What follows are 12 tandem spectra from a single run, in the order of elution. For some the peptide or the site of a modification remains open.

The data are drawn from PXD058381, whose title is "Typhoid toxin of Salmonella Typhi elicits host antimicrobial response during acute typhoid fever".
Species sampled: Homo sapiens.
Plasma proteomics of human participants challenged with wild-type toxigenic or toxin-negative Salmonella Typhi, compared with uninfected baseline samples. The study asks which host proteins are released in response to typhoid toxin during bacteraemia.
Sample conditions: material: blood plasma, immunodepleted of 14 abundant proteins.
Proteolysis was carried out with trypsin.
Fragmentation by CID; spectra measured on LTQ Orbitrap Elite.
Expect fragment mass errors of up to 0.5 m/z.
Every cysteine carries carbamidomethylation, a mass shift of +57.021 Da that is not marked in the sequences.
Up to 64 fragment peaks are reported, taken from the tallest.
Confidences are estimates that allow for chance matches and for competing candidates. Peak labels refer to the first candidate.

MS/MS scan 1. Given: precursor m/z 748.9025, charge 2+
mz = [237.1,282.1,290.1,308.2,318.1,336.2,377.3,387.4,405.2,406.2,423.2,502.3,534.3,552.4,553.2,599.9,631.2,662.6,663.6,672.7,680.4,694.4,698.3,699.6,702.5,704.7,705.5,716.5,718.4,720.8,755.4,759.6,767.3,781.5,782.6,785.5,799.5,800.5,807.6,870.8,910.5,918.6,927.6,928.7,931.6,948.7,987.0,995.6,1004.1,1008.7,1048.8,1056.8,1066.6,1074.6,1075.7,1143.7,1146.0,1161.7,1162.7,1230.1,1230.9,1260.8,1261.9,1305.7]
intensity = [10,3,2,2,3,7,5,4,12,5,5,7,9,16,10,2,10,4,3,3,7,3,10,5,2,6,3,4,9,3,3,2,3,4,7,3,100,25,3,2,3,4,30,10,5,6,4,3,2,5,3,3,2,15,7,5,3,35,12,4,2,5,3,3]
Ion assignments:
- y4, 502.3
- y6, 702.5
- y7, 799.5
- y8, 927.6
- y9, 1074.6
- y10, 1161.7
- y11, 1260.8
- y11²⁺, 631.2
- b2, 237.1
- b3, 336.2
- b4, 423.2
- b6, 698.3
- b9, 995.6
- b10, 1066.6
- y7-H2O, 781.5
- y8-NH3, 910.5
- y10-H2O, 1143.7
- b3-H2O, 318.1
- b4-H2O, 405.2
- b5-H2O, 552.4
- b6-H2O, 680.4
- b12-NH3, 1305.7
- a3, 308.2
- y7 M+1, 800.5
- y8 M+1, 928.7
- y9 M+1, 1075.7
- y10 M+1, 1162.7
- y11 M+1, 1261.9
Possible identities:
- [Formyl]-AHVSFKPTVAQQR - 90%
Calculated mass: 1495.7896 Da

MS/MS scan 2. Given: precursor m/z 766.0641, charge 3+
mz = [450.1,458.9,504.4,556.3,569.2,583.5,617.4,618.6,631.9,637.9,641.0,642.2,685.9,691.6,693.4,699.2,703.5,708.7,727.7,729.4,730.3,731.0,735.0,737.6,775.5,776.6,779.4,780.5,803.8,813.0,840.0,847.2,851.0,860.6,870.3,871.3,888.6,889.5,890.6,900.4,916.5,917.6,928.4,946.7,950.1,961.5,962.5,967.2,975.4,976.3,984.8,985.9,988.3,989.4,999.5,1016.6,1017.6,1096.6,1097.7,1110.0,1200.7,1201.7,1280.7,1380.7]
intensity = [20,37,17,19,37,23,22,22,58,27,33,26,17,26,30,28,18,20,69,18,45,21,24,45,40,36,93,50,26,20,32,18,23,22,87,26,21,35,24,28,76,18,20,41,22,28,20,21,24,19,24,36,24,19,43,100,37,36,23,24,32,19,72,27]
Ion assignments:
- y7, 779.4
- y8, 916.5
- y8²⁺, 458.9
- y9, 999.5
- y10, 1096.6
- y12, 1280.7
- y12²⁺, 641.0
- y18²⁺, 946.7
- b4, 504.4
- b5, 617.4
- b7, 775.5
- b8, 888.6
- b9, 1016.6
- b11, 1200.7
- b13, 1380.7
- y11-H2O²⁺, 583.5
- a8, 860.6
- y7 M+1, 780.5
- y8 M+1, 917.6
- b9 M+1, 1017.6
- y10 M+1, 1097.7
- b11 M+1, 1201.7
Possible identities:
- RTFVLSALQPSPT[Dehydrated]HSSSNTQR - 80%
- RTFVLSALQPS[Dehydrated]PTHSSSNTQR - 5%
The site of the modification is ambiguous.

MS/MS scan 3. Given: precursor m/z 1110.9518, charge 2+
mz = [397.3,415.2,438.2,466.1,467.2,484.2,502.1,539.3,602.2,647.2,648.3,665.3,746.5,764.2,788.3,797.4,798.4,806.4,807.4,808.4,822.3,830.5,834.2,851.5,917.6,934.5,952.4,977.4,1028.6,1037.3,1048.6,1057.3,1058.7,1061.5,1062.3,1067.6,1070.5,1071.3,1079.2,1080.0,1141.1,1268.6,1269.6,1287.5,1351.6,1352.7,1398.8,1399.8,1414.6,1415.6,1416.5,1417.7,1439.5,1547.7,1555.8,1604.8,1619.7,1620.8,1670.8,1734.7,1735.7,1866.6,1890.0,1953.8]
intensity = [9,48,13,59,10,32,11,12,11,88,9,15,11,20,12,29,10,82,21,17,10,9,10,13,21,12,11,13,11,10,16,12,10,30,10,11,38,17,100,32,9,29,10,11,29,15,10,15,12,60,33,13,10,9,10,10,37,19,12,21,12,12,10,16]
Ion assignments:
- y3, 438.2
- y4, 539.3
- y7, 806.4
- y8, 934.5
- y9, 1048.6
- y11, 1268.6
- y12, 1415.6
- y14, 1619.7
- y15, 1734.7
- y17²⁺, 977.4
- b5, 602.2
- b11, 1287.5
- b7-H2O or y7-H2O, 788.3
- y7 M+1, 807.4
- y11 M+1, 1269.6
- y12 M+1, 1416.5
- y14 M+1, 1620.8
- y15 M+1, 1735.7
Possible identities:
- MHSMN[Deamidated]GFM[Oxidation]YGNQPGLTMCK - 75%
- MHSMNGFM[Oxidation]YGN[Deamidated]QPGLTMCK - 15%
The site of the modification is ambiguous.

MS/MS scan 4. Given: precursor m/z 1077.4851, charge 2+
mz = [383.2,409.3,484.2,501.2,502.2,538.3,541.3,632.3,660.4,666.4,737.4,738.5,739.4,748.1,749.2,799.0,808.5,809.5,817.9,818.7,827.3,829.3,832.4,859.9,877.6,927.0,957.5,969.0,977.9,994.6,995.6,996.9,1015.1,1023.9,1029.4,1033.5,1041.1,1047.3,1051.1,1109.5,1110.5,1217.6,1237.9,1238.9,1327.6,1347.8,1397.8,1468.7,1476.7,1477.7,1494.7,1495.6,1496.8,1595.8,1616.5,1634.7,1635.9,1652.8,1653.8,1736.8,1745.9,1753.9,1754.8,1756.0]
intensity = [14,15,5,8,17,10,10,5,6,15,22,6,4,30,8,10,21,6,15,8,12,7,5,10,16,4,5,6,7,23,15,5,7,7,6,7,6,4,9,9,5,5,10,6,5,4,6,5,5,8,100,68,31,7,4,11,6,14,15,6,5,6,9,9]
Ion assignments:
- y3, 409.3
- y4, 538.3
- y5, 666.4
- y6, 737.4
- y7, 808.5
- y8, 994.6
- y9, 1109.5
- y11, 1397.8
- y12, 1494.7
- y12²⁺, 748.1
- y13, 1595.8
- y14, 1652.8
- y14²⁺, 827.3
- y15, 1753.9
- y15²⁺, 877.6
- y16²⁺, 927.0
- b5, 502.2
- b7, 660.4
- b16, 1745.9
- y12-H2O, 1476.7
- y12-NH3, 1477.7
- y14-H2O, 1634.7
- y15-NH3, 1736.8
- b4-H2O, 383.2
- b5-H2O, 484.2
- b6-H2O, 541.3
- y6 M+1, 738.5
- y7 M+1, 809.5
- y8 M+1, 995.6
- y9 M+1, 1110.5
- y12 M+1, 1495.6
- y14 M+1, 1653.8
Possible identities:
- [Formyl]-ATTVTGTPCQDWAAQEPHR - 75%
- AT[Formyl]TVTGTPCQDWAAQEPHR - 5%
The site of the modification is ambiguous.

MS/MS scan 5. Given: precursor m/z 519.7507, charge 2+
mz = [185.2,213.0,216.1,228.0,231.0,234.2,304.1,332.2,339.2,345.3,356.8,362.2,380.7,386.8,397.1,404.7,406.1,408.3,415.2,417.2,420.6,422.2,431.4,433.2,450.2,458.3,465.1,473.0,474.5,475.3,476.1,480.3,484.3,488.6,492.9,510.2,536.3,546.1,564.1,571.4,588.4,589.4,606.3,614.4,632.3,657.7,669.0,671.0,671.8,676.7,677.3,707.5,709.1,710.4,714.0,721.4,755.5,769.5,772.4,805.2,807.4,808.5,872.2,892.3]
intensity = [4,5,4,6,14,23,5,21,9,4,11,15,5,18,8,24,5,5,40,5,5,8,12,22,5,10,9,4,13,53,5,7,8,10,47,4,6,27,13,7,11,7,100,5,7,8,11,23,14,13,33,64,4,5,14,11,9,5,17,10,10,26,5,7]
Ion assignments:
- y2, 234.2
- y3, 362.2
- y4, 475.3
- y5, 606.3
- y6, 707.5
- y7, 808.5
- y7²⁺, 404.7
- b2, 231.0
- b3, 332.2
- b4, 433.2
- b5, 564.1
- b6, 677.3
- b8, 892.3
- y2-H2O, 216.1
- b2-H2O, 213.0
- b4-H2O, 415.2
- a3, 304.1
- a5, 536.3
- y4 M+1, 476.1
Possible identities:
- [Formyl]-MATTMIQSK - 90%
Calculated mass: 1037.4886 Da

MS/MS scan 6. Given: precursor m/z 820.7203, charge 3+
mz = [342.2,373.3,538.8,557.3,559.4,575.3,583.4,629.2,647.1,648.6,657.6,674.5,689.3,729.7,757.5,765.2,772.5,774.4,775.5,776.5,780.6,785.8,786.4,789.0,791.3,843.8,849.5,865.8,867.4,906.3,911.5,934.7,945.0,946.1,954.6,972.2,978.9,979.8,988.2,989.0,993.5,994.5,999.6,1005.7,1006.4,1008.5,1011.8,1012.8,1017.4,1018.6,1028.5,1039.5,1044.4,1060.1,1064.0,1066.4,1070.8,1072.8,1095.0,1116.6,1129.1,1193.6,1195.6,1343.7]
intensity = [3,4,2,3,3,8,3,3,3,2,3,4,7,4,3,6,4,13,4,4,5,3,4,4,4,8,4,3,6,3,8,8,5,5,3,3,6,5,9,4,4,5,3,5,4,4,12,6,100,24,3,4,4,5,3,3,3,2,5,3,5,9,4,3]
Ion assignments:
- y3, 373.3
- y5, 575.3
- y6, 674.5
- y10²⁺, 559.4
- b5, 689.3
- b11, 1343.7
- b18²⁺, 1044.4
- b19²⁺, 1095.0
- y5-H2O, 557.3
- b16-H2O²⁺, 934.7
- a6, 774.4
Possible identities:
- [Formyl]-RQECSIPVCGQDQVTVAMTPR - 25%

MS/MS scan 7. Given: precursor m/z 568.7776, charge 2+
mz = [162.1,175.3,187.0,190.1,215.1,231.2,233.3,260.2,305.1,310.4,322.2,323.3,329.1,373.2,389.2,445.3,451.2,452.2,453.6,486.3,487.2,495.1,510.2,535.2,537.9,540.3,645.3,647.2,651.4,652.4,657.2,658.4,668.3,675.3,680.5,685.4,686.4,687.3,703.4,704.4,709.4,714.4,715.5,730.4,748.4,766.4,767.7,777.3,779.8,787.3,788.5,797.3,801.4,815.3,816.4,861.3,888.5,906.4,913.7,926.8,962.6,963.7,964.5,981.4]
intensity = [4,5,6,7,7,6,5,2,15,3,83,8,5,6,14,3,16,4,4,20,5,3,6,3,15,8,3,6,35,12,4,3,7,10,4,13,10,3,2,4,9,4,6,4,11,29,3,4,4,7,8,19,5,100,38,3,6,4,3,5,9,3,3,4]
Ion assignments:
- y1, 175.3
- y2, 322.2
- y3, 451.2
- y5, 651.4
- y6, 766.4
- b1, 215.1
- b3, 486.3
- b6, 815.3
- b7, 962.6
- y2-NH3, 305.1
- y6-H2O, 748.4
- b5-H2O, 668.3
- b6-H2O, 797.3
- a1, 187.0
- y3 M+1, 452.2
- b3 M+1, 487.2
- y5 M+1, 652.4
- b6 M+1, 816.4
- b7 M+1, 963.7
Possible identities:
- [Formyl]-WRDSLEFR - 90%
Calculated mass: 1135.5411 Da

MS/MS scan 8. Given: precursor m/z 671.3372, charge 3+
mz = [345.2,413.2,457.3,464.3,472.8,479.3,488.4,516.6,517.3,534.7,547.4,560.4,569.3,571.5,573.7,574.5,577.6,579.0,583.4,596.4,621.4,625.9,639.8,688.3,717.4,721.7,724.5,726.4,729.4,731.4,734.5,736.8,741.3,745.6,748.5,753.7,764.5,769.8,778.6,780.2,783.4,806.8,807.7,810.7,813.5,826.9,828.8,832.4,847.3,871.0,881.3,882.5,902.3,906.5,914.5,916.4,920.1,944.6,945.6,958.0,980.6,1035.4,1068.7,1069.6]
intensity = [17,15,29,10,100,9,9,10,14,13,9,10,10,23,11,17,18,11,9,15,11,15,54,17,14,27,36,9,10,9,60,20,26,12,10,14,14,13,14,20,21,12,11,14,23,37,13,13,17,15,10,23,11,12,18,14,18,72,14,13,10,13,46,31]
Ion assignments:
- y4, 457.3
- y5, 571.5
- y6, 734.5
- y8, 944.6
- y8²⁺, 472.8
- b5, 596.4
- b6, 724.5
- b9, 1068.7
- b10²⁺, 583.4
- b11²⁺, 639.8
- b12²⁺, 721.7
- b13²⁺, 778.6
- b14²⁺, 826.9
- y6-NH3, 717.4
- y8 M+1, 945.6
- b9 M+1, 1069.6
Possible identities:
- [Formyl]-GHLFLQTDQPIYNPGQR - 80%

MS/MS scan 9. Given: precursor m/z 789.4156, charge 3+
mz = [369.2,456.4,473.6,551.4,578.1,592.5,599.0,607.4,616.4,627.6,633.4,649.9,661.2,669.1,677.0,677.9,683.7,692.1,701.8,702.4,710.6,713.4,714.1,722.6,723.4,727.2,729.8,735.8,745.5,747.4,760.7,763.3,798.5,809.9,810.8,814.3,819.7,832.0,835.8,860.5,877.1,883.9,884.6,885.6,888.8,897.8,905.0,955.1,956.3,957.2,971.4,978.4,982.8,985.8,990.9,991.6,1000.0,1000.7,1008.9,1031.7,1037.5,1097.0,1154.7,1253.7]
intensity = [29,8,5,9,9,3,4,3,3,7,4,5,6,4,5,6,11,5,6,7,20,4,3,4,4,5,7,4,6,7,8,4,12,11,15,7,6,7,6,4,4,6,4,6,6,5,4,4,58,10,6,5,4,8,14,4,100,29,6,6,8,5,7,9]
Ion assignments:
- y3, 369.2
- y4, 456.4
- y7, 798.5
- b6, 702.4
- b11, 1154.7
- b11²⁺, 578.1
- b12, 1253.7
- b12²⁺, 627.6
- b18²⁺, 956.3
- b19²⁺, 1000.0
- b10-H2O, 1037.5
- b19-H2O²⁺ or b19-NH3²⁺, 990.9
Possible identities:
- [Formyl]-DTLTSRPAQGVVTTLENVSPPR - 30%

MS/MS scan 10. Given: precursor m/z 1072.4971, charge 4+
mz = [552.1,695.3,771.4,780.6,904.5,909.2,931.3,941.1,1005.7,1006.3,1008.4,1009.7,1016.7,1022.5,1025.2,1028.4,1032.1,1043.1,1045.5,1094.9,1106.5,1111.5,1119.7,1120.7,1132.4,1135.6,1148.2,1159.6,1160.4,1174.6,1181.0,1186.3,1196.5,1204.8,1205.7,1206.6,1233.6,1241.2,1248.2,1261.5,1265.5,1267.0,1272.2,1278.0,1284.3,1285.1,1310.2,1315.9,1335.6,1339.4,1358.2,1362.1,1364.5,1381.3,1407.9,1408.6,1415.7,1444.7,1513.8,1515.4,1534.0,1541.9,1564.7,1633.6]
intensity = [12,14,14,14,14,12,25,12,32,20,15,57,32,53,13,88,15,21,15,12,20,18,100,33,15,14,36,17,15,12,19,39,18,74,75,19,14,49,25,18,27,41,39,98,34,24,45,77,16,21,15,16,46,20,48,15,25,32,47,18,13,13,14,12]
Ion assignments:
- y12, 1444.7
- y19²⁺, 1119.7
- y20²⁺, 1148.2
- y21²⁺, 1205.7
- y22²⁺, 1241.2
- y24²⁺, 1364.5
- y25²⁺, 1407.9
- y27²⁺, 1513.8
- y27³⁺, 1009.7
- y32³⁺, 1181.0
- y34³⁺, 1278.0
- y35³⁺, 1315.9
- y36³⁺, 1339.4
- b12, 1261.5
- b15²⁺, 780.6
- b35³⁺, 1267.0
- y8-H2O, 1045.5
- y13-NH3, 1564.7
- b20-H2O²⁺, 1016.7
- a12, 1233.6
Possible identities:
- VDGALCMEKSLGPNSCSAN[Deamidated]GPGLYLIHGPNLYCYSDVEK - 65%
- VDGALCMEKSLGPNSCSANGPGLYLIHGPNLYCYSDVEK picked at isotope +1 - 30%

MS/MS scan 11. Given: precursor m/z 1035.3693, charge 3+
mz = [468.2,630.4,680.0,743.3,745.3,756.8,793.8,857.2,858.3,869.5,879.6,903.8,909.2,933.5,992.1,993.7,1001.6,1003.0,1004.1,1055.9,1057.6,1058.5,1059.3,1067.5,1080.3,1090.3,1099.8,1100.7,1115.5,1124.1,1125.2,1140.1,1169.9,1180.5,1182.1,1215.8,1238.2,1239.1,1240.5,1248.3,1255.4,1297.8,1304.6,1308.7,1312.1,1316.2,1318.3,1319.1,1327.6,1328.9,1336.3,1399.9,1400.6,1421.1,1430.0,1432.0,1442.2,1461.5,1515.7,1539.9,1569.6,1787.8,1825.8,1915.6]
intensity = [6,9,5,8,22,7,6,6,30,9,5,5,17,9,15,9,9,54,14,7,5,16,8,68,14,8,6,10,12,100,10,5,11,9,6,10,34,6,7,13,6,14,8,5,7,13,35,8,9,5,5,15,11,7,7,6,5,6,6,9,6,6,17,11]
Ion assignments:
- y8, 869.5
- y11, 1297.8
- y16²⁺, 1003.0
- y17²⁺, 1067.5
- y18²⁺, 1124.1
- y19²⁺, 1180.5
- y20²⁺, 1238.2
- y21²⁺, 1318.3
- y22²⁺, 1399.9
- y22³⁺, 933.5
- b4, 630.4
- b5, 745.3
- b8, 1100.7
- b19²⁺, 1255.4
- b20²⁺, 1312.1
- y13-NH3, 1569.6
- y17-H2O²⁺, 1058.5
- b22-H2O²⁺, 1442.2
- b6 or y14²⁺, 858.3
Possible identities:
- [Formyl]-YDYCDILECEEECMHCSGENYDGK - 85%
Calculated mass: 3103.0922 Da

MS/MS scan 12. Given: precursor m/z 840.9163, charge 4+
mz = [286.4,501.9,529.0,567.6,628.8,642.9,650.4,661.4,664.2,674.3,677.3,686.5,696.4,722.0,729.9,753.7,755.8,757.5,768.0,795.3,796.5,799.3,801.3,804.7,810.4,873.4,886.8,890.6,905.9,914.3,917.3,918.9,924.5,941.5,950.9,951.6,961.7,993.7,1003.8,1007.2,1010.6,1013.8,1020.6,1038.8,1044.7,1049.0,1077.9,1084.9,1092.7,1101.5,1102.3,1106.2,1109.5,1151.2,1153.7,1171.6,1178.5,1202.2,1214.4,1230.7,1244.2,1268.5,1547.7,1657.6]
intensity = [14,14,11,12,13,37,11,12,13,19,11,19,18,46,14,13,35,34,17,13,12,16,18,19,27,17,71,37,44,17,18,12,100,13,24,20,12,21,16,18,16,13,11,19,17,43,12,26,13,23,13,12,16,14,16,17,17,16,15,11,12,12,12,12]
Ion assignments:
- y12²⁺, 642.9
- y13²⁺, 686.5
- y14²⁺, 722.0
- y15²⁺, 757.5
- y17²⁺, 886.8
- y20²⁺, 1101.5
- y21²⁺, 1151.2
- y21³⁺, 768.0
- y28³⁺, 1049.0
- b15²⁺, 924.5
- y20-H2O²⁺, 1092.7
- b7-H2O, 801.3
- b8-H2O, 914.3
- b21-H2O²⁺, 1171.6
- b13²⁺ or y7-H2O, 795.3
- y18²⁺ or b16-H2O²⁺, 950.9
Possible identities:
- ESDEETQIKVN[Deamidated]WEEEAASGLLTSLKDNVPK - 55%
- ESDEETQIKVNWEEEAASGLLTSLKDNVPK picked at isotope +1 - 35%